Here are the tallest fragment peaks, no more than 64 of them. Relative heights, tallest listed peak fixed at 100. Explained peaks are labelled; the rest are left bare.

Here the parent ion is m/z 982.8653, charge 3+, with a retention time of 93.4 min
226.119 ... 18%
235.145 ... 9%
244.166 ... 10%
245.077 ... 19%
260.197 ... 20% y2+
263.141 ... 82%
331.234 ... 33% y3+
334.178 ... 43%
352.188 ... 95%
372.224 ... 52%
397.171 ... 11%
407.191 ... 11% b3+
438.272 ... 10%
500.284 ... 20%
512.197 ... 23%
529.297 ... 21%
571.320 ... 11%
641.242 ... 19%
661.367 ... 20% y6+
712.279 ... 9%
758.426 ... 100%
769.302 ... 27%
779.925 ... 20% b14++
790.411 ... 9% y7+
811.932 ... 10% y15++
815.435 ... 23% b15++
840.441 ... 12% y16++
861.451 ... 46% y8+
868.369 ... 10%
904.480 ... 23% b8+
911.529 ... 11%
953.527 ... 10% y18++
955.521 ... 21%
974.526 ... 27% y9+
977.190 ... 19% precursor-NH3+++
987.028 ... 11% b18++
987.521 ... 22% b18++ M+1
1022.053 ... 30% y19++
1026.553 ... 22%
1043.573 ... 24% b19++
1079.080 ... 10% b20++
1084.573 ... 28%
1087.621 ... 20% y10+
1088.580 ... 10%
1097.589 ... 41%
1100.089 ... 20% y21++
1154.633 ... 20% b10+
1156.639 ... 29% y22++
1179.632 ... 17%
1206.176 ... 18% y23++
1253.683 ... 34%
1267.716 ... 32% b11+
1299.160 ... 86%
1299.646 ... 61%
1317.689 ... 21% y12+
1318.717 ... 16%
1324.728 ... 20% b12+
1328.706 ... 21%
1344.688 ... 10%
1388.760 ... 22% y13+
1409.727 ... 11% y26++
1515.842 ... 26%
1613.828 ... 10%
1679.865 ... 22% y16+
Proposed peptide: KYDEVLGVHLIGPHATELLAEAC[Carbamidomethyl]VALK
Conf.: almost certain, 99%
Formula: C133H216N34O39S
Intensity explained: 38%
From protein: Dihydrolipoyl dehydrogenase (lpdA, Q1D4M9)

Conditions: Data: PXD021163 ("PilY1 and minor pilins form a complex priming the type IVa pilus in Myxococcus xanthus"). Species sampled: Myxococcus xanthus DK 1622. Experimental condition: strain: DK1622 derivative. Protease used: trypsin. The mass spectrometer used for acquisition was Q Exactive.